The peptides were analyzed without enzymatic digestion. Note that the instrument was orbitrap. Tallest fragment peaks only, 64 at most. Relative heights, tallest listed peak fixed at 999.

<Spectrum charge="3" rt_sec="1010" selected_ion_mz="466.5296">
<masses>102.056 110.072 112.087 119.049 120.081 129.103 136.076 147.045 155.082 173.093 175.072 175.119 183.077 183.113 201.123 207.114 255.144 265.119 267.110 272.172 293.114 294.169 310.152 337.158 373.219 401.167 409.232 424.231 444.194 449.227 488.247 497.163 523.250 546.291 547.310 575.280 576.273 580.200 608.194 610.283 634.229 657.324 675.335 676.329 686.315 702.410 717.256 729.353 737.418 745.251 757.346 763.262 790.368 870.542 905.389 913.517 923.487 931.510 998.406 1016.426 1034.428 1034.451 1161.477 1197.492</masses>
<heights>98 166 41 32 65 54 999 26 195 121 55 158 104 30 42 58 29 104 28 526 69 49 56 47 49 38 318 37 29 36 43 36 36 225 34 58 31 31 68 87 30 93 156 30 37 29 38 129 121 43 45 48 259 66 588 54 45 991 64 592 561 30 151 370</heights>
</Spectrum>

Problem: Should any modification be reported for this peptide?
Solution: No modification to report.

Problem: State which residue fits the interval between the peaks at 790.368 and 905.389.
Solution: The separation is 115.021, consistent with aspartate (D) at residue mass 115.027.

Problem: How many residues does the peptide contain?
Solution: 11 amino acid residues.

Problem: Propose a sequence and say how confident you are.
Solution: EAYEDDEHHPR (prob. 99%)

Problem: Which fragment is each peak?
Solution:
a1: 102.06
H immonium: 110.07
R-NH3 immonium: 112.09
Y immonium: 136.08
a2: 173.09
y1: 175.12
b2-H2O: 183.08
y2-NH3: 255.14
internal YE-CO: 265.12
internal EH: 267.11
y2: 272.17
internal YE: 293.11
y3: 409.23
y7-H2O^2+: 444.19
internal DDEH: 497.16
y4: 546.29
y5-H2O: 657.32
y5: 675.34
y6: 790.37
y7: 905.39
y8-H2O: 1016.43
y8: 1034.43
y9: 1197.49

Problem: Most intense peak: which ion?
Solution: The annotation at m/z 136.076 is Y immonium, which stands for the immonium ion of tyrosine.

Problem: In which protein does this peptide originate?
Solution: DnaJ homolog subfamily A member 1 (DNAJA1, P31689), residues 379 to 389.

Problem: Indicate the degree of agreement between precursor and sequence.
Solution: Theoretical m/z 466.5287; mass error +1.9 ppm.